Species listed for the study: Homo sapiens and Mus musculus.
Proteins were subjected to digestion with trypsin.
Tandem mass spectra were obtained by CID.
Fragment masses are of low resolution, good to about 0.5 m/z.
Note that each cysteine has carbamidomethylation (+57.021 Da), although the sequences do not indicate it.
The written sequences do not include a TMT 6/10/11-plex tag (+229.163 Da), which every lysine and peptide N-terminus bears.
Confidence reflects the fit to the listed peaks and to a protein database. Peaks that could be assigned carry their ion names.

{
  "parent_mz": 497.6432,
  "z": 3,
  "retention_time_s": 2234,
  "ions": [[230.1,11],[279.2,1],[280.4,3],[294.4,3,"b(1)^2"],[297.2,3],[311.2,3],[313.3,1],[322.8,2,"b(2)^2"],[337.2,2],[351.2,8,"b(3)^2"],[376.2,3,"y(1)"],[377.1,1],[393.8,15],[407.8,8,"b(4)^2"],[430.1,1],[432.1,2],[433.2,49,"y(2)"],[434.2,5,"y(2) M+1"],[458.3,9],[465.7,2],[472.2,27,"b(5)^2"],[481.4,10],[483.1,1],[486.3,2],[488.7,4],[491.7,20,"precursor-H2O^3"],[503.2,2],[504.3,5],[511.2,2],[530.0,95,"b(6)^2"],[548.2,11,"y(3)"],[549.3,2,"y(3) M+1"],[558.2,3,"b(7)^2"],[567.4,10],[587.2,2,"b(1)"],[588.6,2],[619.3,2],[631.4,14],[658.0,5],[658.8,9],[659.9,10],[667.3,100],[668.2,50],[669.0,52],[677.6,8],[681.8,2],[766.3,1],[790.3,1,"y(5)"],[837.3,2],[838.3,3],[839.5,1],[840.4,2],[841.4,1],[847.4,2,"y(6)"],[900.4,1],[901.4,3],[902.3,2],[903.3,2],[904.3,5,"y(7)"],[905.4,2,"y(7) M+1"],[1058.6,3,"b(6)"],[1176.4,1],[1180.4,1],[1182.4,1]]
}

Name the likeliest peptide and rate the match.
KGGLEDGK
Conf.: confident, 99%

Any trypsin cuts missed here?
1 found, after K1.

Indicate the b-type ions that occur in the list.
b1, b2, b3, b4, b5, b6 and b7.

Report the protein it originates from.
Disks large-associated protein 4 (Dlgap4, B1AZP2, Mus musculus), residues 171 to 178.

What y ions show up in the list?
y1, y2, y3, y5, y6 and y7.